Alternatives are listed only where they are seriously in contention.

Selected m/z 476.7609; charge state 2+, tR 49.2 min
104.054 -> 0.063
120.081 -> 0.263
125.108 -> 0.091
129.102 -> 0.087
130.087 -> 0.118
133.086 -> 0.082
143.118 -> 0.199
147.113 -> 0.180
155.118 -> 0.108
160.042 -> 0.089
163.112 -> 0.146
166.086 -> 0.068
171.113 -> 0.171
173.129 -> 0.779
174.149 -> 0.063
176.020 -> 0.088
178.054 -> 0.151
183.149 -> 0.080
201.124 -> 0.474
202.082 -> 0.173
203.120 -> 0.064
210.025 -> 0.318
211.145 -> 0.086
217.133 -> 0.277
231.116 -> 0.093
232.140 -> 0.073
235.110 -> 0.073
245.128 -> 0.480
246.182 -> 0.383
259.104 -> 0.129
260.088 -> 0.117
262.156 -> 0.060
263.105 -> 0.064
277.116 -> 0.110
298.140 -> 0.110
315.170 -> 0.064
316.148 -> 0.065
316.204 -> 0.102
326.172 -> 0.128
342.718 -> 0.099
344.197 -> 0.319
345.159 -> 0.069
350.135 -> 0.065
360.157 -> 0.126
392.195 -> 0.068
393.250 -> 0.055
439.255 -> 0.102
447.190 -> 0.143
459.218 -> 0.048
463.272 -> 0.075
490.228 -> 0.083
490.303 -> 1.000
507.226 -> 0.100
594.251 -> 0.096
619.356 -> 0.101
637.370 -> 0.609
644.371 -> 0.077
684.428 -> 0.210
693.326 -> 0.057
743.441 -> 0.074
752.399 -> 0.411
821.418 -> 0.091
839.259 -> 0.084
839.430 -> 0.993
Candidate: LSDFPFVK [near certain, 99%]
Modified residues: none
Monoisotopic mass: 951.5066 Da
Error: +0.7 ppm
Share of listed intensity explained: 64%
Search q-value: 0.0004
Order taken from the database: none
Interpreted peaks: 490.303 -> y4; 839.430 -> y7; 173.129 -> a2; 637.370 -> y5; 245.128 -> internal FP; 201.124 -> b2; 752.399 -> y6; 246.182 -> y2; 344.197 -> internal PFV; 217.133 -> internal FP-CO; 120.081 -> imm(F); 147.113 -> y1; 447.190 -> internal SDFP; 360.157 -> internal DFP; 130.087 -> y1-NH3; 298.140 -> b3-H2O; 507.226 -> internal DFPF; 821.418 -> y7-H2O; 129.102 -> y1-H2O; 235.110 -> internal DF-CO; 392.195 -> internal FPF; 316.148 -> b3; 350.135 -> internal SDF; 263.105 -> internal DF; 393.250 -> y3

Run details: The proteins were cleaved with trypsin. Fragmentation by HCD; spectra measured on Q Exactive.